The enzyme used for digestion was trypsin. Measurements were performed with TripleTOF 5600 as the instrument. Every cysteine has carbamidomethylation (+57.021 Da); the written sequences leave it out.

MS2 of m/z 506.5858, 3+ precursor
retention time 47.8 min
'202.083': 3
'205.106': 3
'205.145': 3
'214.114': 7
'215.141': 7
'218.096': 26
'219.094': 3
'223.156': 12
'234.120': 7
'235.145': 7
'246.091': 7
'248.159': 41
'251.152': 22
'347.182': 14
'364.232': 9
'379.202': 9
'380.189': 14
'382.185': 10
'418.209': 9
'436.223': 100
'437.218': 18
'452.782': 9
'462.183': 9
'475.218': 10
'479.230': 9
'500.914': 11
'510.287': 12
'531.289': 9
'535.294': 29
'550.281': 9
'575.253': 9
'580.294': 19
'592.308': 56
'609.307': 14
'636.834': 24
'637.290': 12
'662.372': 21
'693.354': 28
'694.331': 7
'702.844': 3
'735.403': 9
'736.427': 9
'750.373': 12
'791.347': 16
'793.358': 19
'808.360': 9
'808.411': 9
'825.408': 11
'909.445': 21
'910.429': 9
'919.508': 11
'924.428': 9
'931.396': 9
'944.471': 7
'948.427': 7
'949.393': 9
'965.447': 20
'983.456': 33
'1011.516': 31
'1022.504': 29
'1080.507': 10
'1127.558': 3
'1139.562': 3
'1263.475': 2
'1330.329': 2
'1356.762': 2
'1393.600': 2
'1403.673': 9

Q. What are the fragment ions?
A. 248.159 [y2+], 379.202 [y3+], 436.223 [y4+], 535.294 [y5+], 592.308 [y6+], 693.354 [y7+], 347.182 [y7++], 909.445 [y9+], 1022.504 [y10+], 580.294 [y11++], 636.834 [y12++], 246.091 [b2+], 609.307 [b5+], 825.408 [b7+], 983.456 [b9+], 1139.562 [b11+], 418.209 [y4-H2O+], 791.347 [y8-NH3+], 808.360 [b7-NH3+], 965.447 [b9-H2O+], 218.096 [a2+], 500.914 [parent-NH3+++], 215.141 [int. IT], 223.156 [int. LH-CO], 251.152 [int. LH], 364.232 [int. LHI]

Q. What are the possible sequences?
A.
- NMLHITDTGVGMTK	secure, 99%

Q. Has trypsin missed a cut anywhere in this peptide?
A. The peptide contains none.